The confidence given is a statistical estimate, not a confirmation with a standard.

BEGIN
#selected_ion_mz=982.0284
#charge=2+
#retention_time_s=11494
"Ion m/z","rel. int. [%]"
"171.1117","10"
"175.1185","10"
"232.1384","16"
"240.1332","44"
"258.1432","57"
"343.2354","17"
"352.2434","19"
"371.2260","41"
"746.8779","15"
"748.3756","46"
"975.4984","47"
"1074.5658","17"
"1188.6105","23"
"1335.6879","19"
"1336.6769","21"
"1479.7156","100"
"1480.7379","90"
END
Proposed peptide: IGSLLGSFNVNIASMQVGR (80%); alternatively LGSLLGSFNVNIASMQVGR (20%)
Observed mass: 1962.042 Da
Peak annotations for the leading candidate:
- 171.11: b2
- 175.12: y1
- 232.14: y2
- 240.13: b3-H2O
- 258.14: b3
- 371.23: b4
- 748.38: y7
- 975.50: y9
- 1074.57: y10
- 1188.61: y11
- 1335.69: y12
- 1479.72: y14

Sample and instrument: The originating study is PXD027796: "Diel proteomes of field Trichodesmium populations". Sample details: organism: Trichodesmium; material: colonies of mixed morphology; setting: open ocean surface, subtropical Atlantic; extract: SDS protein extract, tryptic digest. Digestion of the proteins employed trypsin. Note that the instrument was Q Exactive HF.